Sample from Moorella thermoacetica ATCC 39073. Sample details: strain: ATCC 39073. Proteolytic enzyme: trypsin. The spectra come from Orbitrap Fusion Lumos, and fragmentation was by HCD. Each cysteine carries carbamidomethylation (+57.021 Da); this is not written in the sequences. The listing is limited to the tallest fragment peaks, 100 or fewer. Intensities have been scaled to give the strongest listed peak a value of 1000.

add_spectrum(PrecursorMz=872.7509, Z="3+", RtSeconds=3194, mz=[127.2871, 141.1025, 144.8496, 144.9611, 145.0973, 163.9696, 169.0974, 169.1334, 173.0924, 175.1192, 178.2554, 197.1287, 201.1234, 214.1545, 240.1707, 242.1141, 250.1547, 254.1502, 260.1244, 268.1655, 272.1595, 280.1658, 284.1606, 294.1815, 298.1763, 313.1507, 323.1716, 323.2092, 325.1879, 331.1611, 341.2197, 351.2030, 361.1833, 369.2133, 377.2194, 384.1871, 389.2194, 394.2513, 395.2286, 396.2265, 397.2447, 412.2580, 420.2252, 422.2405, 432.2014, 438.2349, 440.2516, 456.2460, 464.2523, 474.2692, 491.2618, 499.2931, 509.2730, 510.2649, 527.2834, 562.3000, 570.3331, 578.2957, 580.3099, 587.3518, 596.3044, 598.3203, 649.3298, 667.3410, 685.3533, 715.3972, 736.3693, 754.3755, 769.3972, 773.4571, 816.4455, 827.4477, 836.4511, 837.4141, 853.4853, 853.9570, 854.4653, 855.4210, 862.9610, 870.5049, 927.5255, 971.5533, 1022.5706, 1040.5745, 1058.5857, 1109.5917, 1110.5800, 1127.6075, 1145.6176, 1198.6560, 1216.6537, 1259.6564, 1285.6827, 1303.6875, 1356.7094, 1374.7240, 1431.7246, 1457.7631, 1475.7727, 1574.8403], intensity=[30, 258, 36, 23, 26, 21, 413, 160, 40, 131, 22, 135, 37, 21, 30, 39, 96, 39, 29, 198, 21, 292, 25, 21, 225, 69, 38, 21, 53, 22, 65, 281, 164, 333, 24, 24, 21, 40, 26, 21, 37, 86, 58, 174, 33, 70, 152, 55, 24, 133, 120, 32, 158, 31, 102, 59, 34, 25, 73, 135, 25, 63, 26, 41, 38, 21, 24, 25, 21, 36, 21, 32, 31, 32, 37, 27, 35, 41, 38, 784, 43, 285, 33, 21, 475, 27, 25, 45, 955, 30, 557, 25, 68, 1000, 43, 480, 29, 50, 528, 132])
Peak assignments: y1 at 175.12; y3 at 432.20; y6 at 715.40; y7 at 816.45; b7 at 769.40
Best hit: LAVYHGQPEDSTSNETATALVPCR
Est. probability: 0.60
Observed mass: 2615.231 Da
Another precursor seems to contribute: APVTASASSTPSVIIGER, 2+, precursor 871.97. Ions: b2 at 169.10; b3 at 268.17; y3 at 361.18; b4 at 369.21; b5 at 440.25; y4 at 474.27; b6 at 527.28; y5 at 587.35; b7 at 598.32; b8 at 685.35; y7 at 773.46; y8 at 870.50; y9 at 971.55; y10 at 1058.59; y11 at 1145.62; y12 at 1216.65; y13 at 1303.69; y14 at 1374.72; y15 at 1475.77; y16 at 1574.84